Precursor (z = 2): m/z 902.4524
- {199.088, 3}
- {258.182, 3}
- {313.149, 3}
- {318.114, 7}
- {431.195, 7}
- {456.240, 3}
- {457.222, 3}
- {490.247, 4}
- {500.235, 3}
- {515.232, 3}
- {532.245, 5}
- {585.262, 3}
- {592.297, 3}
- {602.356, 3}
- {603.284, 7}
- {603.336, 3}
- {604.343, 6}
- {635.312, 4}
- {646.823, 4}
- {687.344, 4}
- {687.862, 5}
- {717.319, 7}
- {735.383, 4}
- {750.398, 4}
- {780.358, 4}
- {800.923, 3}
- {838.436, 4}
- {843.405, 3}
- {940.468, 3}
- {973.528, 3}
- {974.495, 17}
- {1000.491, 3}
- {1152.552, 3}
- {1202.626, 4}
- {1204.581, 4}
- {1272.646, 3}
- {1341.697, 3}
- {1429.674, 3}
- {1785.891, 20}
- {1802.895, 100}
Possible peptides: {"MGELTANLHAYIDQ[+0.9840]VK": "good"}
Modified residues: deamidation on Q14; Molecular formula: C79H126N20O26S; Theoretical neutral mass: 1802.8873 Da; Mass error: +1.6 ppm; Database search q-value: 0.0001; Observed mass: 1802.890 Da
Peak assignments:
- b3, 318.114
- b4, 431.195
- y4, 490.247
- b5, 532.245
- b6-H2O, 585.262
- y10-H2O(2+), 592.297
- b6, 603.284
- y5, 603.336
- y12(2+), 687.344
- b7, 717.319
- y13-NH3(2+), 735.383
- y8, 974.495
- y11, 1272.646
- b13, 1429.674

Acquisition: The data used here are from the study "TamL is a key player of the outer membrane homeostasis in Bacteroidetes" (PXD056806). Taxonomy: Flavobacterium johnsoniae. Proteolytic enzyme: trypsin. Instrument: timsTOF Pro.